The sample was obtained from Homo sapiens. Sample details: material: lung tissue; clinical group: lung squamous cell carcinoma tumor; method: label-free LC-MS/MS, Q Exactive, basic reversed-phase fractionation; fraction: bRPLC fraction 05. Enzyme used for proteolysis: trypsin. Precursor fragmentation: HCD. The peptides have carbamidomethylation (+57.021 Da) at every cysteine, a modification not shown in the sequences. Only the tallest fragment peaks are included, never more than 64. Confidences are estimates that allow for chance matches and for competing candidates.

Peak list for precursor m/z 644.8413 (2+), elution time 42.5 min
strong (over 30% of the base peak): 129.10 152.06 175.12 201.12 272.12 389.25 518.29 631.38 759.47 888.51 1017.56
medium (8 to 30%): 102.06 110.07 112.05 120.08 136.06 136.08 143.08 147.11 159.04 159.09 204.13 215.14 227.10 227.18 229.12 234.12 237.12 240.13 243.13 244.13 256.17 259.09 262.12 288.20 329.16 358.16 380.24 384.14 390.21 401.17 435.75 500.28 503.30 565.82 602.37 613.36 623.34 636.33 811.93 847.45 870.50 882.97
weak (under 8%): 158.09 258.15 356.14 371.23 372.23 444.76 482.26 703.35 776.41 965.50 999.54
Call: [Carbamyl]-DLEEKLETLR (confidence 99%)
Bonds covered: 9 of 9
Interpreted peaks: 102.06 immonium E, 158.09 y1-NH3, 159.04 b1, 175.12 y1, 215.14 internal TL, 240.13 internal EK-H2O, 243.13 internal LE, 244.13 a2, 258.15 internal EK, 259.09 internal EE, 272.12 b2, 288.20 y2, 371.23 internal EKL, 372.23 y3-NH3, 380.24 y6^2, 389.25 y3, 401.17 b3, 435.75 y7-H2O^2, 444.76 y7^2, 500.28 y4-H2O, 518.29 y4, 565.82 y9^2, 631.38 y5, 636.33 p-NH3^2, 759.47 y6, 870.50 y7-H2O, 888.51 y7, 1017.56 y8